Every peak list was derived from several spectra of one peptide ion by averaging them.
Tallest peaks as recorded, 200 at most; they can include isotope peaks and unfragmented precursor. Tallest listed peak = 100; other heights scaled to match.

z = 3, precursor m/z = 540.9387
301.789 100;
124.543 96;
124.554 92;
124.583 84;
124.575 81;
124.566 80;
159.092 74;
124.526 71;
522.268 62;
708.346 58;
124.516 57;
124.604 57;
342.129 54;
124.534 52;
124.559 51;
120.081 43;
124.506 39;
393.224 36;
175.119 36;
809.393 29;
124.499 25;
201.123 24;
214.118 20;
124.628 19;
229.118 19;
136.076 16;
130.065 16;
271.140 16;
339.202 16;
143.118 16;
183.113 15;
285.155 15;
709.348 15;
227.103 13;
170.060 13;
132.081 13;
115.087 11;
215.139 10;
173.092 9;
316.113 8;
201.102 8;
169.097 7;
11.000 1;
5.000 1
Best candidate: VNGIAEDLTWEAFR (confidence 99%)
Molecular formula: C73H109N19O23
Cleavages seen: 7 of 13
Marked peaks: imm. F at 120.081, imm. W at 159.092, y1+ at 175.119, b2+ at 214.118, b3+ at 271.140, NGI internal at 285.155, AED internal at 316.113, y3+ at 393.224, y4+ at 522.268, y5+ at 708.346, y5+ 13C at 709.348, y6+ at 809.393

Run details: The biological source of the sample is Escherichia coli. MS2 fragmentation method: HCD.